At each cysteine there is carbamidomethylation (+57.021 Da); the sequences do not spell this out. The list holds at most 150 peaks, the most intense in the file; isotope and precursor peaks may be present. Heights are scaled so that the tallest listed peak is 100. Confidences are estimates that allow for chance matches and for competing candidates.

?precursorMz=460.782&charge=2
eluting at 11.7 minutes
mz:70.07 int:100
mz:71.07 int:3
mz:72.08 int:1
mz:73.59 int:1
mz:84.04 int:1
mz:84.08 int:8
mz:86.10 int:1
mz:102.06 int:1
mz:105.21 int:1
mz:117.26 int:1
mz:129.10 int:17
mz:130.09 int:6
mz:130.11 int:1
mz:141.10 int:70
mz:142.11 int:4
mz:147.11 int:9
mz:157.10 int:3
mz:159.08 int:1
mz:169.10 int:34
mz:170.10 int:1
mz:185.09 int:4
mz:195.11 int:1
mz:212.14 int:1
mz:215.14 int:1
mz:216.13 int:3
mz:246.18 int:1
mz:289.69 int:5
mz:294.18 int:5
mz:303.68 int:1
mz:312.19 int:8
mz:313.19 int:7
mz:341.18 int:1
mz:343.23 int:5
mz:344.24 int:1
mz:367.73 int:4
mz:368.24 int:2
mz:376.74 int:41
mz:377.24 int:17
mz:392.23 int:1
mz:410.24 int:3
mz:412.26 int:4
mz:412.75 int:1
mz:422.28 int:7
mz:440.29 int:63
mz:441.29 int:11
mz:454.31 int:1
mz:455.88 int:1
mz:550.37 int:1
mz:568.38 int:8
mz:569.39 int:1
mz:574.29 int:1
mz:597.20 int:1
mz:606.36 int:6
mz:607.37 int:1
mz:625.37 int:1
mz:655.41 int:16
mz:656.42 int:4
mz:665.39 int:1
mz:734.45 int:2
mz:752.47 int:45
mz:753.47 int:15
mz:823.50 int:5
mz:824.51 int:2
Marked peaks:
imm P: 70.07
imm P iso1: 71.07
imm V: 72.08
imm K-NH3: 84.08
y1-H2O: 129.10
y1-NH3: 130.09
y1-H2O iso1: 130.11
a2: 141.10
a2 iso1: 142.11
y1: 147.11
internal-PS-CO: 157.10
b2: 169.10
b2 iso1: 170.10
internal-PS: 185.09
internal-PP: 195.11
internal-SK: 216.13
y2: 246.18
internal-PPV: 294.18
internal-PSK: 313.19
y3: 343.23
y3 iso1: 344.24
y7-H2O(2+): 367.73
y7-H2O(2+) iso1: 368.24
y7(2+): 376.74
y7(2+) iso1: 377.24
internal-PSKP: 410.24
y8(2+): 412.26
y8(2+) iso1: 412.75
y4-H2O: 422.28
y4: 440.29
y4 iso1: 441.29
y5: 568.38
y5 iso1: 569.39
internal-PSKPPV: 606.36
internal-PSKPPV iso1: 607.37
y6: 655.41
y6 iso1: 656.42
y7-H2O: 734.45
y7: 752.47
y7 iso1: 753.47
y8: 823.50
y8 iso1: 824.51
Rank 1: PAPSKPPVK
Est. probability: 99%
Could also be: none found
Modifications: none
Molecular formula: C43H73N11O11
Calculated mass: 919.5491 Da
Cleavages seen: 8 of 8
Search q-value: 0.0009
Protein: Microtubule-associated protein futsch,Electromotor neuron-associated protein 2 (MEDL_48354, A0A8S3TQ29)
Location: 500-508
Neutral mass: 919.549 Da
Stretches of unproven order: none

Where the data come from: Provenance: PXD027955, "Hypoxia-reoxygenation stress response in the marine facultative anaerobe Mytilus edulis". The sample is from Mytilus edulis. Recorded for this sample: material: digestive gland mitochondria; extract: phosphoprotein enrichment; treatment: hypoxia-reoxygenation (10 min anoxia, 15 min reoxygenation). Enzyme used for proteolysis: trypsin. The instrument was Q Exactive.